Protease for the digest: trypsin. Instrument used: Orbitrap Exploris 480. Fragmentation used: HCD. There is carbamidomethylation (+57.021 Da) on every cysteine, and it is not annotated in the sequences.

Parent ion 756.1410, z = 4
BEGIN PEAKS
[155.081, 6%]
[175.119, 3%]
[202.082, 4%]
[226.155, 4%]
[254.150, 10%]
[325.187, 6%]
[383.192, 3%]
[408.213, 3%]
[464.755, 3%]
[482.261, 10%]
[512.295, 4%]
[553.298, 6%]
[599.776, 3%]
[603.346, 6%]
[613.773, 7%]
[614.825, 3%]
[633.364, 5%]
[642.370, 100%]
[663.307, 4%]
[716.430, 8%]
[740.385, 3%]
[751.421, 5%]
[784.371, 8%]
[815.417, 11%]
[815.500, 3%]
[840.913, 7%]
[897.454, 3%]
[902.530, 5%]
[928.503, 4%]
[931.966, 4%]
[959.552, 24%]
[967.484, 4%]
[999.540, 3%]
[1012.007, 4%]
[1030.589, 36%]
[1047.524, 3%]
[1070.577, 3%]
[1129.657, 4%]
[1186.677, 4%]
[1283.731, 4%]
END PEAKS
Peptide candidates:
* NSLDSVSDRDHVLELLSAAAIGM[Oxidation]VHLSR (prob. 90%)
Calculated monoisotopic mass: 3020.5349 Da | Precursor mass error: -0.0 ppm | Explained intensity: 27% | Bonds covered: 12 of 27 | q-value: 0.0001
Peak annotations:
y7 815.42
b14^2 784.37
b11^2 613.77
b15^2 840.91
y7-CH4SO 751.42
y8 928.50
b2 202.08
b17-H2O^2 931.97
b18-H2O^2 967.48
y4 512.30
b19^2 1012.01
b12^2 663.31
y9 999.54
b16^2 897.45
y6-H2O 740.39
b20^2 1047.52
y12^2 614.83
y7^2 408.21
y8^2 464.76
y1 175.12
y10 1070.58
Probably mixed in: LDPGVAGSVLSVLER/2 at m/z 756.43, with b4 383.19, b5 482.26, b6 553.30, y5 603.35, y6 716.43, y7 815.50, y8 902.53, y9 959.55, y10 1030.59, y11 1129.66, y12 1186.68, y13 1283.73